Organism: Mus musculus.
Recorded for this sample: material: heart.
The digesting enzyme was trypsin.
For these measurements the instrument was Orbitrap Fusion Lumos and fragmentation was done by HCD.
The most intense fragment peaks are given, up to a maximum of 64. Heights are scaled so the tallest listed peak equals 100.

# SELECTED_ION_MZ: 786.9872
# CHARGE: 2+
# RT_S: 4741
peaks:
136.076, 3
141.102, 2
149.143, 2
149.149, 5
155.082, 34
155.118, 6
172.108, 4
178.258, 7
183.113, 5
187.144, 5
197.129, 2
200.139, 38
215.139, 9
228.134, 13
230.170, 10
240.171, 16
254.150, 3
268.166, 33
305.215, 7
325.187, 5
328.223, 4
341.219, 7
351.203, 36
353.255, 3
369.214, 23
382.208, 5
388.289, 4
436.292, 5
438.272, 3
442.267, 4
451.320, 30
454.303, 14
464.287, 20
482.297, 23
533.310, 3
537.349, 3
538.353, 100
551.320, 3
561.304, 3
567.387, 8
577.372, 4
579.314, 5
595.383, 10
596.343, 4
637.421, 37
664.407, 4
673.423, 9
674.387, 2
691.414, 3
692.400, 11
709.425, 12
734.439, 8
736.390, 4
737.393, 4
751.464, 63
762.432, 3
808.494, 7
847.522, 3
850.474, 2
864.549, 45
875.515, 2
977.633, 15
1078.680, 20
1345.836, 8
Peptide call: NIPGITLLNVSK(+304.21)
Reliability: 0.99
PTMs: a TMTpro tag on K12; Calculated mass: 1571.9571 Da; Error: +1.7 ppm; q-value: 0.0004; Source protein: Large ribosomal subunit protein uL4 (Rpl4, Q9D8E6)
Explained peaks: 155.082 [internal PG], 187.144 [internal IT-CO], 197.129 [internal IT-H2O], 200.139 [a2], 215.139 [internal IT], 228.134 [b2], 268.166 [internal IPG], 305.215 [cleaved tag], 325.187 [b3], 328.223 [internal ITL], 341.219 [internal LLN], 369.214 [internal PGIT], 382.208 [b4], 442.267 [internal TLLN], 451.320 [y1], 482.297 [internal PGITL], 538.353 [y2], 579.314 [b6-NH3], 595.383 [internal PGITLL], 596.343 [b6], 637.421 [y3], 673.423 [y10 2+], 691.414 [b7-H2O], 692.400 [b7-NH3], 709.425 [b7], 734.439 [y4-NH3], 751.464 [y4], 847.522 [y5-NH3], 864.549 [y5], 977.633 [y6], 1078.680 [y7], 1345.836 [y10]